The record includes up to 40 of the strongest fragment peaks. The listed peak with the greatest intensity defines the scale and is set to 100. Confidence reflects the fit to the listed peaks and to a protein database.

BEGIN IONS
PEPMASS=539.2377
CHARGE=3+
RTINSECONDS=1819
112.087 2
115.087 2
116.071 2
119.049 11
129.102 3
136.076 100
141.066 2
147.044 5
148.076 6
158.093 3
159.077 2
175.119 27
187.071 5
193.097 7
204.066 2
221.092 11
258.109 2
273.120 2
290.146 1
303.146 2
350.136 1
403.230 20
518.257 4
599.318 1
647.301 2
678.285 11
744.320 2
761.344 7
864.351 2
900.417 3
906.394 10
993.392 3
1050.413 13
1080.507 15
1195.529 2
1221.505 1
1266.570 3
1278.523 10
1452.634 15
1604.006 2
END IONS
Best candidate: YGEADYRNEDLDR
How sure: 0.99
Matched intensity: 73% | Bond coverage: 11 of 12 | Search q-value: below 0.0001 | Organism: Schistosoma mansoni
Peak assignments: 136.076 = imm Y, 175.119 = y1, 403.230 = y3, 1452.634 = y12, 1080.507 = y8, 221.092 = b2, 761.344 = y6, 193.097 = a2, 187.071 = int GE, 518.257 = y4, 1266.570 = y10, 158.093 = y1-NH3, 900.417 = y7-NH3, 273.120 = y2-NH3, 159.077 = int GE-CO, 258.109 = int GEA, 647.301 = y5, 744.320 = y6-NH3, 1195.529 = y9, 112.087 = imm R-NH3, 350.136 = b3, 290.146 = y2

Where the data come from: Sample organism: Schistosoma mansoni. Experimental condition: material: esophageal fragment; time: adult, 45 days after mouse infection. The digest was prepared with trypsin.